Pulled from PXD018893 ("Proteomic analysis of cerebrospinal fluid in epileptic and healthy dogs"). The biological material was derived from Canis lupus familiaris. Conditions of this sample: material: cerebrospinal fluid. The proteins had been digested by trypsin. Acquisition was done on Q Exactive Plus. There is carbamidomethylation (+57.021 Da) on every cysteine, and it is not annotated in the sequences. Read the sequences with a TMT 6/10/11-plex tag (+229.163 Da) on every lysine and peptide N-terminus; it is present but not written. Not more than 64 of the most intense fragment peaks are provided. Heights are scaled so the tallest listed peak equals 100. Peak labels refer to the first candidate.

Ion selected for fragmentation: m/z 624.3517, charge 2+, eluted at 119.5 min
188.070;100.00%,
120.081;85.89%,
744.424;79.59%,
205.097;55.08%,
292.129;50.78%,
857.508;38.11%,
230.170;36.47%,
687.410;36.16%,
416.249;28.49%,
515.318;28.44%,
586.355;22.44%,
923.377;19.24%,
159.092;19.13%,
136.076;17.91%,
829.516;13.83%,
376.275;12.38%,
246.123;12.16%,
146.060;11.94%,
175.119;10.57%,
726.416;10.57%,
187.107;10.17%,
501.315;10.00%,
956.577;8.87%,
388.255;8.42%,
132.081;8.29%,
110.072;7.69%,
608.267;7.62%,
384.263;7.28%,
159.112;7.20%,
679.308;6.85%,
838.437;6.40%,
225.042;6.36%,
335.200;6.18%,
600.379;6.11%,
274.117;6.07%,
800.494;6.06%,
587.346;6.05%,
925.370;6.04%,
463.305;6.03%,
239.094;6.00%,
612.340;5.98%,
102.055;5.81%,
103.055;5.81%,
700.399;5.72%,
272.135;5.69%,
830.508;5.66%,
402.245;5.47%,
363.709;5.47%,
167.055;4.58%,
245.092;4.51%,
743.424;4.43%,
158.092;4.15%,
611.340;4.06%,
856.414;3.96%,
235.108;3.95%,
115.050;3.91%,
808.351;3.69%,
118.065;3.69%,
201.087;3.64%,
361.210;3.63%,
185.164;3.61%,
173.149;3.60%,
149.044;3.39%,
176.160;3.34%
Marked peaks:
ion	m/z
y1 +W	205.097
y2 +S	292.129
b1 +W	416.249
b2 +V	515.318
b3 +A	586.355
b5 +TG	744.424
b6 +I	857.508
b7 +V	956.577
y2-H2O	274.117
b5-H2O	726.416
a1	388.255
a6	829.516
int VS-CO	159.112
int VS	187.107
imm. W	159.092
whole tag	230.170
First choice: WVATGIVSW (prob. 0.99)
Modifications: only the fixed ones; Formula: C58[13C]4H91N12[15N]O14; Calculated monoisotopic mass: 1246.6913 Da; Intensity explained: 45%; Backbone bonds with an ion: 7 of 8; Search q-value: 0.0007; Precursor neutral mass: 1246.689 Da; Specificity: one end was not made by the enzyme; Order not shown by the fragments: T4-G5